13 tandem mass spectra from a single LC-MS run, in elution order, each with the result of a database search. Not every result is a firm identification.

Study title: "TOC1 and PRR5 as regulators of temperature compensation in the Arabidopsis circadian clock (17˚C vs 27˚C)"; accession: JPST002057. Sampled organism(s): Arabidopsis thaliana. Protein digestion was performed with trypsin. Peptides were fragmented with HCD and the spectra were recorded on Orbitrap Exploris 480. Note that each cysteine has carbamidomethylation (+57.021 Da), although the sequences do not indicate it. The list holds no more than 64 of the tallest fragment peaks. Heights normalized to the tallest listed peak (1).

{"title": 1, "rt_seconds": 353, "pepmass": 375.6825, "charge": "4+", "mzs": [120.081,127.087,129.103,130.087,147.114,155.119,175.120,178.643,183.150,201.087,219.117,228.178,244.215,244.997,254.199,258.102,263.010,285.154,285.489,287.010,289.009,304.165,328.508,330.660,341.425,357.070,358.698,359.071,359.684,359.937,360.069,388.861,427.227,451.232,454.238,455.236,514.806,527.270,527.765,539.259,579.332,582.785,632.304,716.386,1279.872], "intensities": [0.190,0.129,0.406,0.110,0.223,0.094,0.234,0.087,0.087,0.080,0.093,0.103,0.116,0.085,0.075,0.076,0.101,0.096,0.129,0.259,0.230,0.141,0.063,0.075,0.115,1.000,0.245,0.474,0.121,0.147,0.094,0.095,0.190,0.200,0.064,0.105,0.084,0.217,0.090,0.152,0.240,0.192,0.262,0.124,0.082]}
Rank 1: M[Oxidation]VAEAEHHKFER
Confidence: secure
Competing matches: none
Stretches of unproven order: M1-E4, A5-E6
Peak labels: immonium F = 120.08 | y1 = 175.12 | a2 = 219.12 | y6 3+ = 285.15 | y2 = 304.17 | y5 2+ = 358.70 | p-CH4SO 4+ = 359.68 | p-CH4SO 4+ isotope = 359.94 | y6 2+ = 427.23 | y3 = 451.23 | y8 2+ = 527.27 | y4 = 579.33 | y9-H2O 2+ = 582.79 | y5 = 716.39

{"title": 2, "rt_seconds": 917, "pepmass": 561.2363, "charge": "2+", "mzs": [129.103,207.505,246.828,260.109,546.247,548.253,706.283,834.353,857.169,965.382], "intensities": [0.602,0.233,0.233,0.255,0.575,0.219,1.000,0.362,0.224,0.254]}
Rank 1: GVMQCPNCR
Confidence: probable
Competing matches: none
Species: Arabidopsis thaliana
Stretches of unproven order: G1-V2, M3-Q4, P6-R9
Peak labels: a2 = 129.10 | MQ internal = 260.11 | y4 = 546.25 | y5 = 706.28 | y7 = 965.38

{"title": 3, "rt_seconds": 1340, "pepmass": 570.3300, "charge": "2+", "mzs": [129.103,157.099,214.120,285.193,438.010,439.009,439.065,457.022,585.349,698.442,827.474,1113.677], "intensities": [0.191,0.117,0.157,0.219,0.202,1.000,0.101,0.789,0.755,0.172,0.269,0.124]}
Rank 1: VGGVEIPANKR
Confidence: secure
Competing matches: none
Stretches of unproven order: V1-G2, P7-R11
Peak labels: a2 = 129.10 | b2 = 157.10 | b3 = 214.12 | y5 = 585.35 | y6 = 698.44 | y7 = 827.47

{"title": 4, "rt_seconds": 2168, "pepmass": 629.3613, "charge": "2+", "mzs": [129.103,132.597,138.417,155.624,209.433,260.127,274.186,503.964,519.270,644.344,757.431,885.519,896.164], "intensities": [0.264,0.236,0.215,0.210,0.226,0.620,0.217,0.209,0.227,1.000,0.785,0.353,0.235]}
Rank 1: SATLKLPSGEVR
Confidence: probable
Competing matches: none
Stretches of unproven order: S1-T3, P7-E10, V11-R12
Peak labels: b3 = 260.13 | y2 = 274.19 | y6 = 644.34 | y7 = 757.43 | y8 = 885.52

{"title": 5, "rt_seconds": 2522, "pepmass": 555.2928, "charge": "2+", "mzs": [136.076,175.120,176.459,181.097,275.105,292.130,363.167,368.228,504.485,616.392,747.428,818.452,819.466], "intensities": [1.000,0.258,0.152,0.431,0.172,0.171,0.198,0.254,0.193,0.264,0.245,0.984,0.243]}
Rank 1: YQAMSIVAAR
Confidence: probable
Competing matches: none
Species: Arabidopsis thaliana
Stretches of unproven order: Y1-Q2, M4-A9
Peak labels: immonium Y = 136.08 | y1 = 175.12 | b2-NH3 = 275.11 | b2 = 292.13 | b3 = 363.17 | y7 = 747.43 | y8 = 818.45

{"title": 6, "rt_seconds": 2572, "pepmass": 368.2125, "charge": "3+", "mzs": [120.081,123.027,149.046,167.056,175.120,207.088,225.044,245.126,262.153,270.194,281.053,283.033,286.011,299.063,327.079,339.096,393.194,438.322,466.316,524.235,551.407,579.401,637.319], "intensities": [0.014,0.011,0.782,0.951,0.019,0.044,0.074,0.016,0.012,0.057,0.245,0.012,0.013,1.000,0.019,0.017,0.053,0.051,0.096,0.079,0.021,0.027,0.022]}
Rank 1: RIPVIMMSR
Confidence: probable
Competing matches: none
Stretches of unproven order: R1-I2, P3-V4
Peak labels: y1 = 175.12 | y2-NH3 = 245.13 | y2 = 262.15 | b2 = 270.19 | y3 = 393.19 | a4 = 438.32 | b4 = 466.32 | y4 = 524.24 | a5 = 551.41 | b5 = 579.40 | y5 = 637.32

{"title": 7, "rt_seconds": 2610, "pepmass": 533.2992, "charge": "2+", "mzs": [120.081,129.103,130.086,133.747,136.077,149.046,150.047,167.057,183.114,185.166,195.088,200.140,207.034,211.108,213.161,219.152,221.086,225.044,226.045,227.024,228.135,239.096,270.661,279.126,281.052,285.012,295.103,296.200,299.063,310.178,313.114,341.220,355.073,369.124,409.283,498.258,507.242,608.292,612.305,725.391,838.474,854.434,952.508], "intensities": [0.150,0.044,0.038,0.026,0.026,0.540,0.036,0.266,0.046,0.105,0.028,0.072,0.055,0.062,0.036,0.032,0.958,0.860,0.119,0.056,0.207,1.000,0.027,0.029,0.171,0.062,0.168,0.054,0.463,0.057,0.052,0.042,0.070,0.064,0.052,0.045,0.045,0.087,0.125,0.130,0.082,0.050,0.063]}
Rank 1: LNLINSTYK
Confidence: probable
Competing matches: none
Species: Arabidopsis thaliana
Stretches of unproven order: S6-T7, Y8-K9
Peak labels: y1-H2O = 129.10 | y1-NH3 = 130.09 | immonium Y = 136.08 | a2 = 200.14 | b2-NH3 = 211.11 | b2 = 228.14 | y2 = 310.18 | b3 = 341.22 | y4 = 498.26 | y5 = 612.31 | y6 = 725.39 | y7 = 838.47 | y8 = 952.51

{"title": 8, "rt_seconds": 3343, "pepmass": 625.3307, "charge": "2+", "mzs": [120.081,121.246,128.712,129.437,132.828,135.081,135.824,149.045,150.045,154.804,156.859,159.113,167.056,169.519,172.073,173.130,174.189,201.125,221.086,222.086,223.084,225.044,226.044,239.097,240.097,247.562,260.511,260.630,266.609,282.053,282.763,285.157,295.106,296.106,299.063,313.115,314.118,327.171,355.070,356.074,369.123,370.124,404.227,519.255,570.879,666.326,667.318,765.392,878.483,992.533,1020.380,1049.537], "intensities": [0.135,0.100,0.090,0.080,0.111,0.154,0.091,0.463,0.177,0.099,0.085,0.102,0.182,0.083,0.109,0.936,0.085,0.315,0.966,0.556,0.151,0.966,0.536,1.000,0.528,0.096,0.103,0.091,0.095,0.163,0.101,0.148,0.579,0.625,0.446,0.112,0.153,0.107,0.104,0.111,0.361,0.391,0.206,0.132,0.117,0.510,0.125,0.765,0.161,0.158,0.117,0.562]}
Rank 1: SIGNIVFDQTR
Confidence: secure
Competing matches: none
Stretches of unproven order: S1-I2, Q9-R11
Peak labels: immonium F = 120.08 | a2 = 173.13 | b2 = 201.13 | IGN internal = 285.16 | y3 = 404.23 | y4 = 519.26 | y5 = 666.33 | y6 = 765.39 | y7 = 878.48 | y8 = 992.53 | y9 = 1049.54

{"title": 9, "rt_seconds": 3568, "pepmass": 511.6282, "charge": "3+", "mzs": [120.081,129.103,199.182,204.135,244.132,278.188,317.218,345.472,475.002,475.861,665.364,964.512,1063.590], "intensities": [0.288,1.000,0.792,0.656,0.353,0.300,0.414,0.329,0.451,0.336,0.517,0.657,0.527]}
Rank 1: LLDKVGLEGYQIGK
Confidence: probable
Competing matches: none
Stretches of unproven order: L1-K4, G6-E8, G9-Q11, G13-K14
Peak labels: y1-H2O = 129.10 | a2 = 199.18 | y2 = 204.14 | DK internal = 244.13 | y3 = 317.22 | y6 = 665.36 | y9 = 964.51 | y10 = 1063.59

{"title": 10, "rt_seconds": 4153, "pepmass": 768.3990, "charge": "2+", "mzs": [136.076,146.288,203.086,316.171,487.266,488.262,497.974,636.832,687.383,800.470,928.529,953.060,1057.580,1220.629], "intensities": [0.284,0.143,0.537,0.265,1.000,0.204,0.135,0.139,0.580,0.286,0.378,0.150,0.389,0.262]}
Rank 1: MALYEQLSIPSQR
Confidence: secure
Competing matches: none
Stretches of unproven order: M1-A2, S8-I9, P10-R13
Peak labels: immonium Y = 136.08 | b2 = 203.09 | b3 = 316.17 | y4 = 487.27 | y6 = 687.38 | y7 = 800.47 | y8 = 928.53 | y9 = 1057.58 | y10 = 1220.63

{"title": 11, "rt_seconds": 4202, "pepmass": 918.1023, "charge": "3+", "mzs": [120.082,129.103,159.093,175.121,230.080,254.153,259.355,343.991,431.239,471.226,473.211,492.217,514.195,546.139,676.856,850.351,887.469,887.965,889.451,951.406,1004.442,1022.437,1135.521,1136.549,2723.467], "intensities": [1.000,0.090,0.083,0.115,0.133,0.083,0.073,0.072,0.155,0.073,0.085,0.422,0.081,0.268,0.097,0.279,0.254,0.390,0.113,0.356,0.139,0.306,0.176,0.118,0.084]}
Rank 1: SKDVTTLDWNGEGTLLATGSCDGQAR
Confidence: probable
Competing matches: none
Stretches of unproven order: S1-L7, D8-L15, G19-D22, G23-A25
Peak labels: immonium W = 159.09 | y1 = 175.12 | y4 = 431.24 | y8 = 850.35 | y9 = 951.41 | y19 2+ = 1004.44 | y10 = 1022.44 | y11 = 1135.52

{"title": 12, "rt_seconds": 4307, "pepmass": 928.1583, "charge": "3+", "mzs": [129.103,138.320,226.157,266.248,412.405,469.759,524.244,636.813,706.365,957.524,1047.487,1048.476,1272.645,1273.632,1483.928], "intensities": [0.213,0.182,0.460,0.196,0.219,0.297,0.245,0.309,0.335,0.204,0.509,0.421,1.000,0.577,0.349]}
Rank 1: ARQEVLGTTIIGGTIPKPEDAPESFR
Confidence: uncertain
Competing matches: none
Peak labels: PK internal = 226.16 | b9-H2O 2+ = 469.76 | y9 2+ = 524.24 | y11 2+ = 636.81 | y6 = 706.37 | y9 = 1047.49 | y11 = 1272.65

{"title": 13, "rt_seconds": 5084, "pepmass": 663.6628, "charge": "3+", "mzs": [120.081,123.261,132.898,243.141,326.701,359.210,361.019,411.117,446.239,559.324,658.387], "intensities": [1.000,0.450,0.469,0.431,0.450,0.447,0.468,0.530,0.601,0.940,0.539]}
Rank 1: LGTDSYNFSFAQVLSPSR
Confidence: uncertain
Competing matches: none
Peak labels: immonium F = 120.08 | y3 = 359.21 | y4 = 446.24 | y5 = 559.32 | y6 = 658.39